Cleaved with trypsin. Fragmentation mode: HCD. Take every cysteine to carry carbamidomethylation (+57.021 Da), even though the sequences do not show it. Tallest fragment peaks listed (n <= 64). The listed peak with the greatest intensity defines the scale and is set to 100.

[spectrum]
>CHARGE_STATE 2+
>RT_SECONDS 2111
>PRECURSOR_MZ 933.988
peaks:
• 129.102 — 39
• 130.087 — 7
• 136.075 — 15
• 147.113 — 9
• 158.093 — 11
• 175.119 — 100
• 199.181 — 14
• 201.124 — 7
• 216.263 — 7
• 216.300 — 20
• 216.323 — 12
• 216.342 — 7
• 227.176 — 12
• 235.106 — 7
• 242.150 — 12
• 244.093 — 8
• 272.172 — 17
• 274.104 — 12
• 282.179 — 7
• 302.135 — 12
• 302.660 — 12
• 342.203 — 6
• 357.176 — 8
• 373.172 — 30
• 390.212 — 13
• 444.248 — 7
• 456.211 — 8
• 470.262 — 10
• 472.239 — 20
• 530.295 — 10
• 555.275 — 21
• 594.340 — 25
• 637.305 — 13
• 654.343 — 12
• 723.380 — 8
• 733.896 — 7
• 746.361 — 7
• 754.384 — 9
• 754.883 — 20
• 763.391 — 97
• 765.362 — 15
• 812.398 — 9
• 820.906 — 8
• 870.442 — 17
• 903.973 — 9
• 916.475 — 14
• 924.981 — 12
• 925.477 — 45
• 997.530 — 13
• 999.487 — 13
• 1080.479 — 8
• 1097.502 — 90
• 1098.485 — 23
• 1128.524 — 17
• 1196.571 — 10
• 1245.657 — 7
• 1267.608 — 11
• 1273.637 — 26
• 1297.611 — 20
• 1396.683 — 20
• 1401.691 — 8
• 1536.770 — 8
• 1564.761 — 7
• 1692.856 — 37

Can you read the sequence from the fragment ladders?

The precursor's neutral mass is 1865.961 Da, given m/z 933.988 and charge 2+.

We read the y series from the C-terminus, starting from water plus a proton (19.018):
y1 175.119: +156.101 = R
y ion 594.340: +419.221 = a gap, left open
y ion 723.380: +129.040 = E
y ion 870.442: +147.062 = F
y ion 999.487: +129.045 = E
y ion 1128.524: +129.037 = E
Beyond the last y ion, up to the whole peptide (MH+): 738.44 = a gap, left open

Starting from a proton (1.007), the b series reads from the N-terminus:
b2 227.176: +226.169 = a gap consistent with L/I + L/I
b3 342.203: +115.027 = D
b4 470.262: +128.059 = Q
b ion 997.530: +527.268 = a gap, left open
b ion 1273.637: +276.107 = perhaps E + F (order unknown)
b ion 1401.691: +128.054 = Q
b ion 1564.761: +163.070 = Y
b ion 1692.856: +128.095 = K
Between the last b ion and the whole peptide (MH+ - H2O): 156.10 = R

b 470.262 plus y 1128.524 differs from the neutral mass plus two protons by 269.19 = perhaps L/I + R (order unknown)

Reading, N- to C-terminus: [gap 226.169]DQ[gap 269.19]EEFEQYKR (unresolved stretches are given as masses).

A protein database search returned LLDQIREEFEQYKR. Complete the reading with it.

226.169 = LL (calculated 226.168)
269.19 = IR (calculated 269.185)
Calculated mass 1865.964 Da; observed 1865.961 Da.

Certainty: near certain
Peak labels: Imm-Y 136.075 | y1-17 158.093 | y1 175.119 | a2 199.181 | b2 227.176 | int QI 242.150 | int DQ 244.093 | b3 342.203 | int LDQ 357.176 | b4 470.262 | y4 594.340 | y5 723.380 | y11-18^2 754.384 | y11-17^2 754.883 | y11^2 763.391 | y12-17^2 812.398 | y12^2 820.906 | y6 870.442 | precursor-18^2 924.981 | precursor-17^2 925.477 | b8 997.530 | y7 999.487 | y8 1128.524 | y9-17 1267.608 | b10 1273.637 | b11 1401.691 | a12 1536.770 | b12 1564.761 | b13 1692.856